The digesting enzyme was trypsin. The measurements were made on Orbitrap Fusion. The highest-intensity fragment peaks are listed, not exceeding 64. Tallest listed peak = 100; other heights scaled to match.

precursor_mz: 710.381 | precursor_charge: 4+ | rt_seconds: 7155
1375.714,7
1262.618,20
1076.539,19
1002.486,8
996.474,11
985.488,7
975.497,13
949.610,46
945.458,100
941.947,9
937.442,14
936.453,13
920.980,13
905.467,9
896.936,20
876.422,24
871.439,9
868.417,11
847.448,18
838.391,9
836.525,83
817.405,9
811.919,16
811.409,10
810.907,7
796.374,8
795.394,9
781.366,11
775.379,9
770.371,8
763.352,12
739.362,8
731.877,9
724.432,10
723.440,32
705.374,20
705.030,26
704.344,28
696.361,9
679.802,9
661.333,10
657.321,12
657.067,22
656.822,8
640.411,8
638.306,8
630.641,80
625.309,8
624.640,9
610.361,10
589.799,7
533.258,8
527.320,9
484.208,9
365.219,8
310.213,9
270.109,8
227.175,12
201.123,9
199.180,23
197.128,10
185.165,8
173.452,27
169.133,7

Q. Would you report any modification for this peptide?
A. No, none.

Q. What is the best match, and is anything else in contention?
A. ILDGKPVIIPGDGTSLWTVTHASDFAK (confidence 99%)

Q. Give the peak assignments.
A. [(365.219, "y3+"), (775.379, "y7+"), (876.422, "y8+"), (975.497, "y9+"), (1076.539, "y10+"), (1262.618, "y11+"), (1375.714, "y12+"), (731.877, "y13++"), (810.907, "y15++"), (868.417, "y16++"), (896.936, "y17++"), (945.458, "y18++"), (630.641, "y18+++"), (227.175, "b2+"), (527.320, "b5+"), (723.440, "b7+"), (836.525, "b8+"), (949.610, "b9+"), (201.123, "y2-NH3+"), (936.453, "y18-H2O++"), (199.180, "a2+"), (169.133, "int PV-CO"), (197.128, "int PV"), (270.109, "int PGD"), (310.213, "int PVI"), (811.409, "y15++ 13C")]

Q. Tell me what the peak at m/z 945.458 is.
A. For m/z 945.458, the assignment is y18++: the last 18 residues (PGDGTSLWTVTHASDFAK), charge 2+.

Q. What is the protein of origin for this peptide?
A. SDR family oxidoreductase (WMQ36_17300, A0ABV1D8M0, Enterocloster hominis), residues 175 to 201.